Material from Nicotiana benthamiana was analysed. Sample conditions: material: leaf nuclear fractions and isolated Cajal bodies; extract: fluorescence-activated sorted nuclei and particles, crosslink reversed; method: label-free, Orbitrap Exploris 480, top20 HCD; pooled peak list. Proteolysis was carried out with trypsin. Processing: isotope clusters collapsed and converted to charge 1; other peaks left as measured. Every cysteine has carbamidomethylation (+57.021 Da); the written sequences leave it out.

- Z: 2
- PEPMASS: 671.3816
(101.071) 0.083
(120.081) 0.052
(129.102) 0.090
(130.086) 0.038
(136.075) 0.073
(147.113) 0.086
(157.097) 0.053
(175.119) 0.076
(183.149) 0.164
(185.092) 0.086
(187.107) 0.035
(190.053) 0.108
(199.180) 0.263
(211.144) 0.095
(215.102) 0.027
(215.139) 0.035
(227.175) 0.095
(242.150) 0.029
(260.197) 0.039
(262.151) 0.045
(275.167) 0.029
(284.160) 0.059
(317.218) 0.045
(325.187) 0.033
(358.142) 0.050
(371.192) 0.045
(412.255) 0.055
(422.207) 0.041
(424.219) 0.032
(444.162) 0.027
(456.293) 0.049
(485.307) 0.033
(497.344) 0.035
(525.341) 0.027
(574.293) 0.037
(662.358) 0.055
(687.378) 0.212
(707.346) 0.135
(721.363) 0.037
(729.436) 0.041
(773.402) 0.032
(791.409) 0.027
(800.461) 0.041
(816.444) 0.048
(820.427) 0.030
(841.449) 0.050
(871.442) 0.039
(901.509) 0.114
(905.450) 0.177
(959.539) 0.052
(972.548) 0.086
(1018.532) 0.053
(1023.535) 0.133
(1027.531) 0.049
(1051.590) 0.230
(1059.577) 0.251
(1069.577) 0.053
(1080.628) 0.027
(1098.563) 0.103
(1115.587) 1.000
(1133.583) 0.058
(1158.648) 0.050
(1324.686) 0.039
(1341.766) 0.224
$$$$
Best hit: LLPLNQQLM[+15.9949]QK
Reliability: 99%
Modifications: oxidation on M9; Precursor neutral mass: 1340.749 Da; Residues whose order the peaks leave open: Q6-L8
Peaks accounted for: 1115.587 is y9, 199.180 is a2, 1051.590 is y9-CH4SO, 905.450 is y7, 1098.563 is y9-NH3, 227.175 is b2, 129.102 is y1-H2O, 147.113 is y1, 101.071 is imm Q, 1018.532 is y8, 841.449 is y7-CH4SO, 422.207 is y3, 130.086 is y1-NH3, 325.187 is internal PLN, 275.167 is y2, 791.409 is y6